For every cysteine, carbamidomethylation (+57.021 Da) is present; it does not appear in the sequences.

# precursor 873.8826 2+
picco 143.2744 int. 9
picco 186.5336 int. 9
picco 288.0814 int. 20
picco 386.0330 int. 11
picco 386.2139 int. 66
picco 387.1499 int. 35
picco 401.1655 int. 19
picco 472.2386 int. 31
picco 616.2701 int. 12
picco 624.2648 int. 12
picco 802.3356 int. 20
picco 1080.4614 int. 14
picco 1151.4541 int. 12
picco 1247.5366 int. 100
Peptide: VGDDLPANYADDDPNR
Estimated confidence: highly likely
Lower-ranked matches: n/a
Elemental formula: C72H107N21O30
Monoisotopic mass: 1745.7493 Da
Intensity explained: 77%
Backbone bonds with an ion: 5 of 15
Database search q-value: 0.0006
Protein match: 4-alpha-glucanotransferase (LOC112273235, A0A2K1IVN2)
Organism: Physcomitrium patens
Measured neutral mass: 1745.751 Da
Peak labels: int. GDD (288.0814); y3 (386.2139); b4 (387.1499); int. GDDL (401.1655); y5 (616.2701); y11 2+ (624.2648); y7 (802.3356); y11 (1247.5366)

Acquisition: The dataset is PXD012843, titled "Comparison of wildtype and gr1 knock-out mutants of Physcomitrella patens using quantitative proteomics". The analysed material came from Physcomitrium patens. The study asks how loss of the plastid/mitochondrial glutathione reductase GR1 affects the moss proteome and redox balance. Wild-type background (redox sensor line) and gr1 knockout protonema were metabolically labelled with 15N and mixed, under low light or after 1 h of high light, with one label swap per light condition. Sample conditions: material: protonema; treatment: low light; mixed genotypes: wild type background (plastid roGFP2 sensor line) and gr1 knockout. Proteolytic enzyme: trypsin. Spectra were acquired by HCD fragmentation; the instrument was Q Exactive.